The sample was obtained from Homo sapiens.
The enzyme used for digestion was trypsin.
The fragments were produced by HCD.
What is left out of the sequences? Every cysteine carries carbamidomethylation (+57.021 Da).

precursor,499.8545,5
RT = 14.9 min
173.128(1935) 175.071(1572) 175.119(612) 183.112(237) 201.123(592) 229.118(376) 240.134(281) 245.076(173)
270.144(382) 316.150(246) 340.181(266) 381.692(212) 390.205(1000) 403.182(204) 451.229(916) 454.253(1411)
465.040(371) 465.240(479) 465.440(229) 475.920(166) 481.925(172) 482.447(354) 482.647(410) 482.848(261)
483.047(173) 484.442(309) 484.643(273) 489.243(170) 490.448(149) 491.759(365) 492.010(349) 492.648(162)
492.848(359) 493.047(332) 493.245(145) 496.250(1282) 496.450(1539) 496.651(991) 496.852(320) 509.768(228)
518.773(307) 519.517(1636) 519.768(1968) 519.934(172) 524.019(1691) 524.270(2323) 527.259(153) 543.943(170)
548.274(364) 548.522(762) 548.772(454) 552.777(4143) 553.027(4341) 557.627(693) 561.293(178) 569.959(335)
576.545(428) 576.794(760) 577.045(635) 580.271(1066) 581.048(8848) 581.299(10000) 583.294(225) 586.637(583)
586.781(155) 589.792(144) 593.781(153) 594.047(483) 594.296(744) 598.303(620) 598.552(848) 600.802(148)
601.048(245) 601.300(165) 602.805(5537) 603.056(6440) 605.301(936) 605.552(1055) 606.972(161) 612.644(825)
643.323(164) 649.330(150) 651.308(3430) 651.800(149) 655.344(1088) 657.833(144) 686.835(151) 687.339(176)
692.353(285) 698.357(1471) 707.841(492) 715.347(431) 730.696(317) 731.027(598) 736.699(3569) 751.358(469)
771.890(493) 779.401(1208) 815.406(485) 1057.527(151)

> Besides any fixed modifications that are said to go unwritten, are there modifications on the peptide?
No modification to report.

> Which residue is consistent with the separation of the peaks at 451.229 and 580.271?
Gap: 129.042 | Match: glutamate (E) | Residue mass: 129.043

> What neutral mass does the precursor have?
M = (m/z − 1.00728) × 5 = 2494.236 Da.

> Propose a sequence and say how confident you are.
  SSLDEKQKREEEEKKAEFER (99%)

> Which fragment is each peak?
  175.071 b2
  175.119 y1
  270.144 b3-H2O
  316.150 internal SLD
  381.692 y6-NH3^2+
  390.205 y6^2+
  403.182 b4
  451.229 y3
  454.253 y7^2+
  465.040 y18^5+
  465.240 y18^5+ iso1
  465.440 y18^5+ iso2
  482.447 y19^5+
  482.647 y19^5+ iso1
  482.848 y19^5+ iso2
  483.047 y19^5+ iso3
  496.250 precursor-H2O^5+
  496.450 precursor-NH3^5+
  496.651 precursor-NH3^5+ iso1
  496.852 precursor-NH3^5+ iso2
  509.768 y8-H2O^2+
  518.773 y8^2+
  527.259 y12^3+
  569.959 y13^3+
  580.271 y4
  583.294 y9^2+
  612.644 y14^3+
  651.308 y5
  655.344 y15^3+
  698.357 y16^3+
  736.699 y17^3+
  779.401 y6